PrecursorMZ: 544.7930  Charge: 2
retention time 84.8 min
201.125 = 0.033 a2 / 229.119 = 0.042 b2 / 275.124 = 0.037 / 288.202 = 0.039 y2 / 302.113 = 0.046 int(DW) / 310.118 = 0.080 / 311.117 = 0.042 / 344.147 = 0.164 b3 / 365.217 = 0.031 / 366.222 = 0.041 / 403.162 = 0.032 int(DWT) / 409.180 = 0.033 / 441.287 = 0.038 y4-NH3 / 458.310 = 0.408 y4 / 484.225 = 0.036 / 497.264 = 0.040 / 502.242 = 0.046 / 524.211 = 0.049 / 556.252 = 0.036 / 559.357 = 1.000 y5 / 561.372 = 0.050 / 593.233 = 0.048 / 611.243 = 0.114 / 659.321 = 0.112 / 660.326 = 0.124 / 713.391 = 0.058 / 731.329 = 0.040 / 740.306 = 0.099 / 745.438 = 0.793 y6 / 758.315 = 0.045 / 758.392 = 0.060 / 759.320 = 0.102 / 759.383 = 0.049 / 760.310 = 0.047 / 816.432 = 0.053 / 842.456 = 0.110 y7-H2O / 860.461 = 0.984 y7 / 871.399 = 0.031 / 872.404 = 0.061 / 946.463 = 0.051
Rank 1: DLDWTGLLR
Match probability: 0.99
Lower-ranked matches: -
Modifications: none
Calculated mass: 1087.5662 Da
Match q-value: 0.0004
Measured neutral mass: 1087.571 Da

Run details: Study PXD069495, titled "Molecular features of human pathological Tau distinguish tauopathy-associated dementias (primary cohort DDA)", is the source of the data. Organism(s): Homo sapiens. Digestion enzyme: trypsin. MS instrument: timsTOF Pro.